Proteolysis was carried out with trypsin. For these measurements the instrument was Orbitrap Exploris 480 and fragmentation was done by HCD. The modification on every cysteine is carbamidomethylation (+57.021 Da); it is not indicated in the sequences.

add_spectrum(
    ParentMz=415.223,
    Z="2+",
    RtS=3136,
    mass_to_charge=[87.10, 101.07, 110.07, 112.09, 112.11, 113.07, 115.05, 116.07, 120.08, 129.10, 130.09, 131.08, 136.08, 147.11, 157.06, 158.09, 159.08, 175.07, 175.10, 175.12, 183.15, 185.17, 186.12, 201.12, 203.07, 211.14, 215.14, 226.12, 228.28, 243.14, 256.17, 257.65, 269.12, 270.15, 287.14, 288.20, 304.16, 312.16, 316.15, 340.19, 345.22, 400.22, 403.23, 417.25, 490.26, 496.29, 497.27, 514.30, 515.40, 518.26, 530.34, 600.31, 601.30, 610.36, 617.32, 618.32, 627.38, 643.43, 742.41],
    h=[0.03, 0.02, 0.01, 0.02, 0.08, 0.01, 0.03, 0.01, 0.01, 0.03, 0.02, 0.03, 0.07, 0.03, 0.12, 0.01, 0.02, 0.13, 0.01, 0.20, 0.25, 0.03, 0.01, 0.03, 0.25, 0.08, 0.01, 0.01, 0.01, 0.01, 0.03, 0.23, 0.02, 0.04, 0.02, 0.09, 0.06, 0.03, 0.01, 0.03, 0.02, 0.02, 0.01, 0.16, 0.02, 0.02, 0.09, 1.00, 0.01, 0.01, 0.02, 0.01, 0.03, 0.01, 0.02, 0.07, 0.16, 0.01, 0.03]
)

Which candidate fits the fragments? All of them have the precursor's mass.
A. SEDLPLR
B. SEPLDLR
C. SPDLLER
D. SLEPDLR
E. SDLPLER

Which one? E, SDLPLER.

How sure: very strong
Peak identities: 112.09 is Imm-R-NH3; 158.09 is y1-NH3; 175.07 is a2; 175.12 is y1; 183.15 is internal LP-CO; 203.07 is b2; 211.14 is internal LP; 215.14 is internal LE-CO; 243.14 is internal LE; 257.65 is y4++; 287.14 is y2-NH3; 304.16 is y2; 316.15 is b3; 340.19 is internal PLE; 400.22 is y3-NH3; 417.25 is y3; 496.29 is y4-H2O; 497.27 is y4-NH3; 514.30 is y4; 610.36 is y5-NH3; 627.38 is y5; 742.41 is y6